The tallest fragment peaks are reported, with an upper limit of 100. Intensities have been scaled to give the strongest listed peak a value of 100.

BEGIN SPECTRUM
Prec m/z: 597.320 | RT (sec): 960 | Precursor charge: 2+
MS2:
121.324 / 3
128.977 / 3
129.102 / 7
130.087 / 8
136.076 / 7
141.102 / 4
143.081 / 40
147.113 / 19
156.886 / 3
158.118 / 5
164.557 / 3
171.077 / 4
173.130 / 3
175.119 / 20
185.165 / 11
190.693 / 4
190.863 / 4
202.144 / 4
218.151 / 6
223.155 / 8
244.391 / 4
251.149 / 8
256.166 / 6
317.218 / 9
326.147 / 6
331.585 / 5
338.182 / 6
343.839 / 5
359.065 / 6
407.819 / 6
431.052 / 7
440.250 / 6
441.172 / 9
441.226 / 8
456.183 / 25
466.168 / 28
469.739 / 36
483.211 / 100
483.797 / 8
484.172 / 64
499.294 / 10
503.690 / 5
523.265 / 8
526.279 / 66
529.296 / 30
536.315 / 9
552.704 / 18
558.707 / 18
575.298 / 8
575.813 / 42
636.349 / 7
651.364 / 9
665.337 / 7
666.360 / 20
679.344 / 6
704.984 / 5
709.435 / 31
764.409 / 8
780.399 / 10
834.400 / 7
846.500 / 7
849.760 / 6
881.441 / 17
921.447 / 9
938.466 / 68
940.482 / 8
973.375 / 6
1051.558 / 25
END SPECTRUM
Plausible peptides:
1) (+43.01)-VLGTNHPDVAK [0.99]
Elemental formula: C51H84N16O17
Intensity explained: 40%
Cleavages seen: 9 of 10
Protein match: Kinesin light chain 4 (KLC4, Q9NSK0)
Species: Homo sapiens
Measured neutral mass: 1192.625 Da
Residues whose order the peaks leave open: P7-D8
Ion assignments:
y(9): 938.466
y(10)(2+): 526.279
b(1): 143.081
y(9)(2+): 469.739
y(5): 529.296
y(10): 1051.558
y(6): 666.360
y(1): 147.113
y(8): 881.441
y(7): 780.399
y(9)-17: 921.447
y(3): 317.218
y(8)(2+): 441.226
y(1)-17: 130.087
y(1)-18: 129.102
b(6): 665.337
b(2): 256.166
y(2): 218.151

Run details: This one is from Homo sapiens. Sample details: run type: fraction series; strain: HEK293; material: cells; fraction: 08. Proteins were cut into peptides with trypsin. The experiment used HCD for fragmentation.